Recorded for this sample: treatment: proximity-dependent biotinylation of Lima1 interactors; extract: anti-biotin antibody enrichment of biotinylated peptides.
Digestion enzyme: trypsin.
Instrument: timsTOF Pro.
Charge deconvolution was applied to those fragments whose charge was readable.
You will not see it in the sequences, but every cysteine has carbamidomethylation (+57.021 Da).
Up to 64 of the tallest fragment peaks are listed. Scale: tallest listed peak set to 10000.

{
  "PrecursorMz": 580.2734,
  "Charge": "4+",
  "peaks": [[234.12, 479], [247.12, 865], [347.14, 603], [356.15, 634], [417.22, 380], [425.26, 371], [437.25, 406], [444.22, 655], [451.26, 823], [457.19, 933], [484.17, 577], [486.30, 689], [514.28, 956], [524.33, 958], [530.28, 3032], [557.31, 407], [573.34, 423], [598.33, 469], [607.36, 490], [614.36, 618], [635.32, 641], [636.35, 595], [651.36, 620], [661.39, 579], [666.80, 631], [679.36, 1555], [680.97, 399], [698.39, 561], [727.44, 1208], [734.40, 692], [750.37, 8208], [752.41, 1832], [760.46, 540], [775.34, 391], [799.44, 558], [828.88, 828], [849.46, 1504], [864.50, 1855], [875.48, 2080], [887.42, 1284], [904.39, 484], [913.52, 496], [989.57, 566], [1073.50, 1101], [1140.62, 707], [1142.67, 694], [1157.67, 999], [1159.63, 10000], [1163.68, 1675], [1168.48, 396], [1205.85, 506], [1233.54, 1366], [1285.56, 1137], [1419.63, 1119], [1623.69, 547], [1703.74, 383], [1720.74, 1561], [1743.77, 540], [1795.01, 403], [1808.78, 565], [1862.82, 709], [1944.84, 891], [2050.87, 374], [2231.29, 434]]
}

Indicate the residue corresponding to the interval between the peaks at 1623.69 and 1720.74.
The residue mass of proline (P) is 97.05, which matches the gap of 97.05.

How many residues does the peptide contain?
It contains 19 residues.

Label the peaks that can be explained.
int. SVC	347.14
y7^2	444.22
int. LLHS	451.26
int. PEET	457.19
int. CWH	484.17
b5	598.33
y10^2	666.80
b7-H2O	734.40
y6	750.37
b7	752.41
y7	887.42
y15^2	904.39
y8	1073.50
y9	1233.54
y11	1419.63
y13	1623.69
y14	1720.74
y15-CH4SO	1743.77
y16	1944.84

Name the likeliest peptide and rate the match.
FLLHSPGM[Oxidation]SVCWHPEETFK (confident, 98%)

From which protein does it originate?
Nucleoporin Nup37 (Nup37, Q9CWU9), residues 162 to 180.

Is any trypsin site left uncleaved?
No site was missed.

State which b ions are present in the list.
b5 and b7.

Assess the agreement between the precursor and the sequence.
m/z calculated: 580.2738. Resulting error: -0.6 ppm.